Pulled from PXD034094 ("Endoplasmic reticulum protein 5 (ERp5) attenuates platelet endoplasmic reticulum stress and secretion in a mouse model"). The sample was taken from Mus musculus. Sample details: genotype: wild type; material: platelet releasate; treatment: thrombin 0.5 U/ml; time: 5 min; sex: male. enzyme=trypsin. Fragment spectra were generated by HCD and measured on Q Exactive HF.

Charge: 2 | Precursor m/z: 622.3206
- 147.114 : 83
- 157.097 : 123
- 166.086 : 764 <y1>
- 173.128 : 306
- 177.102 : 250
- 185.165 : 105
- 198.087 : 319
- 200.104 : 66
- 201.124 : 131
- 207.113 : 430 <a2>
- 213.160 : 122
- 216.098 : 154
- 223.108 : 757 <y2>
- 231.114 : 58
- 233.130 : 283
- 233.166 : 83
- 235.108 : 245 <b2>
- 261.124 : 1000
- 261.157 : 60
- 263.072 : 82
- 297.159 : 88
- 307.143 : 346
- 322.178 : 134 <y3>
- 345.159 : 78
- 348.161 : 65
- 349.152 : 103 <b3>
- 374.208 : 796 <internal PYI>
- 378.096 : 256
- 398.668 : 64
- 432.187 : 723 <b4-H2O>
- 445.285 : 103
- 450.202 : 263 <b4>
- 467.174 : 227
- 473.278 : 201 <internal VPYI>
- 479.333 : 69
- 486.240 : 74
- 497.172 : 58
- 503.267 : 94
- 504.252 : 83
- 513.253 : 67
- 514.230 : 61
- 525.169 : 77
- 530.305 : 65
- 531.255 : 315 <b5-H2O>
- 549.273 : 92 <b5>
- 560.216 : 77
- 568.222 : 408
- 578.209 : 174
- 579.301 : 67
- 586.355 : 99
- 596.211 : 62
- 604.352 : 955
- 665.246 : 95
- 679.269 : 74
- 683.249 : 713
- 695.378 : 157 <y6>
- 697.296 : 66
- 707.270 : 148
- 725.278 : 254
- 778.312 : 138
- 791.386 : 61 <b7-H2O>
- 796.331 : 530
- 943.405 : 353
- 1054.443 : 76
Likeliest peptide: SFNTVPYIVGF
Conf.: 0.99
Mods: none
Precursor mass error: -1.5 ppm
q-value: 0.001
From protein: Carboxylesterase 1C (Ces1c, P23953)